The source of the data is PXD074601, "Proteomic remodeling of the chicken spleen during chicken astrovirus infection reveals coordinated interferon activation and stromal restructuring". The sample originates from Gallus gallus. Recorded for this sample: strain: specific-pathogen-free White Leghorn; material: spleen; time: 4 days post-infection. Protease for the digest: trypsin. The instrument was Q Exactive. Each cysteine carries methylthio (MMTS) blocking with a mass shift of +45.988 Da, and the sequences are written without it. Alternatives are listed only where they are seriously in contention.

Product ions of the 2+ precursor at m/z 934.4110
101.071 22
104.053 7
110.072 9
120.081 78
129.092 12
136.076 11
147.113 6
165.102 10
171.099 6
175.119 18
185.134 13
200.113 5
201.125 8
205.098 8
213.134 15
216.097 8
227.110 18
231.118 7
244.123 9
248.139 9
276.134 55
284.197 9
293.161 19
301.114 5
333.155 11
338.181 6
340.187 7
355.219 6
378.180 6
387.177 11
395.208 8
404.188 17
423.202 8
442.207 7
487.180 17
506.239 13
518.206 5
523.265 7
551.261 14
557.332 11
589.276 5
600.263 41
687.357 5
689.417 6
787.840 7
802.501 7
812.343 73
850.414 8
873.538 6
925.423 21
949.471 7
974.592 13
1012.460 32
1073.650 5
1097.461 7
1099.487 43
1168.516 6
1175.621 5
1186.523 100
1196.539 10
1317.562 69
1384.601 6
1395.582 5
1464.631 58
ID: AGFQFMSSSLPDICYR [near certain]
Modifications: only the fixed ones
Elemental formula: C82H122N20O24S3
Calculated monoisotopic mass: 1866.8103 Da
Mass error: -1.5 ppm
Matched intensity: 70%
Bond coverage: 12 of 15
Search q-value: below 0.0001
Observed mass: 1866.807 Da
Stretches of unproven order: A1-F3, P11-D12
Labelled peaks: {"101.071": "a2", "104.053": "immonium M", "120.081": "immonium F", "136.076": "immonium Y", "175.119": "y1", "201.125": "internal SL", "205.098": "internal GF", "248.139": "a3", "276.134": "b3", "333.155": "internal GFQ", "338.181": "y2", "404.188": "b4", "423.202": "internal FQF", "487.180": "y3", "523.265": "a5", "551.261": "b5", "600.263": "y4", "787.840": "y13-H2O(2+)", "812.343": "y6", "925.423": "y7", "1012.460": "y8", "1099.487": "y9", "1168.516": "y10-H2O", "1186.523": "y10", "1317.562": "y11", "1464.631": "y12"}